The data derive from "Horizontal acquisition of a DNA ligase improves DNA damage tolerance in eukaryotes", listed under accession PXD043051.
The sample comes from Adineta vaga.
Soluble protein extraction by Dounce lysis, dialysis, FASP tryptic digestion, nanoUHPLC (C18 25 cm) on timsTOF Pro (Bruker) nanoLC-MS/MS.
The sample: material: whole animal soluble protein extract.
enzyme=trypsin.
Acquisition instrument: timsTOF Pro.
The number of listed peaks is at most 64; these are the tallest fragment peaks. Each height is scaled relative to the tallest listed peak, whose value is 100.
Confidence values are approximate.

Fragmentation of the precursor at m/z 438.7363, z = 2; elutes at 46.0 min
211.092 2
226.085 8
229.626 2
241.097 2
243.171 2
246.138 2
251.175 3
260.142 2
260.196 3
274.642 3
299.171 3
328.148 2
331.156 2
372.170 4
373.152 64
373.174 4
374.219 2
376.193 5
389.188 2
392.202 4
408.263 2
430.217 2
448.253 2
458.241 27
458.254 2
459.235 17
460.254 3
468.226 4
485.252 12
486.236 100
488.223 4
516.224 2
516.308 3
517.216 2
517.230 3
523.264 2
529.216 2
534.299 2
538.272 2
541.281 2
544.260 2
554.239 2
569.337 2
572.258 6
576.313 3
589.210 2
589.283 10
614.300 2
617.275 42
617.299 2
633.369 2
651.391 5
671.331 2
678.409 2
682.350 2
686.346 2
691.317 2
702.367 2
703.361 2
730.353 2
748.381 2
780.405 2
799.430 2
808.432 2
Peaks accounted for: 226.085 (b2); 243.171 (y2-NH3); 260.196 (y2); 373.152 (b3); 392.202 (internal FIM); 430.217 (parent-NH3++); 458.241 (a4); 468.226 (b4-H2O); 486.236 (b4); 589.283 (a5); 617.275 (b5); 651.391 (y5); 702.367 (a6); 730.353 (b6)
ID: QD[Dehydrated]FIMIK (about even, 40%)
Measured neutral mass: 875.458 Da